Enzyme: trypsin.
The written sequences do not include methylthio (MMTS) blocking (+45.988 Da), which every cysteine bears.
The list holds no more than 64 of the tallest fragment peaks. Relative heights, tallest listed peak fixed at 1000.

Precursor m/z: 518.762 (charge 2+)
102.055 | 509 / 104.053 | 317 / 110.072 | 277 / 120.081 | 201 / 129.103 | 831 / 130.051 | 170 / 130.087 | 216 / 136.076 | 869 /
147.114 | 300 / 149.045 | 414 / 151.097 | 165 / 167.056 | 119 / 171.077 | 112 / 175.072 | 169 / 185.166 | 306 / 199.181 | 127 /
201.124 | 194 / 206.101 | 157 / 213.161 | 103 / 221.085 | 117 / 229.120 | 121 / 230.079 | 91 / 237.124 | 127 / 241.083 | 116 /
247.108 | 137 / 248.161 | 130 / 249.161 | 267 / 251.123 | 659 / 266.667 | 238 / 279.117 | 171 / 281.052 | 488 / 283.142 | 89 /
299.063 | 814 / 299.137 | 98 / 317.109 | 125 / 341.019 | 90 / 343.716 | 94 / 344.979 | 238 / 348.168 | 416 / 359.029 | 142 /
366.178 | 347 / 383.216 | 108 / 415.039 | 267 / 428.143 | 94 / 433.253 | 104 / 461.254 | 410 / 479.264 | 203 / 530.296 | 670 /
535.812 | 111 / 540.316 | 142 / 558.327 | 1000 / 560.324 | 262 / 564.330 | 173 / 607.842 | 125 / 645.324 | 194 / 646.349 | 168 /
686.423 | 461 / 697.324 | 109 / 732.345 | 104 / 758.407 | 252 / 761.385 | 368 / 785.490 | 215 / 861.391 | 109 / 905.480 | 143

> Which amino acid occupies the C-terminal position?
Lysine (K).

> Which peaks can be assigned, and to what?
y1-18 (129.103); y5 (530.296); a2 (251.123); Imm-M (104.053); y1 (147.114); y7 (758.407); y1-17 (130.087); Imm-F (120.081); y6 (645.324); b2 (279.117); y8 (905.480); y2 (248.161)

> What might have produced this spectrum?
MFIDPNATK (99%)

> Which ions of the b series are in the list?
b2.

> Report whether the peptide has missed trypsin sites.
There are none.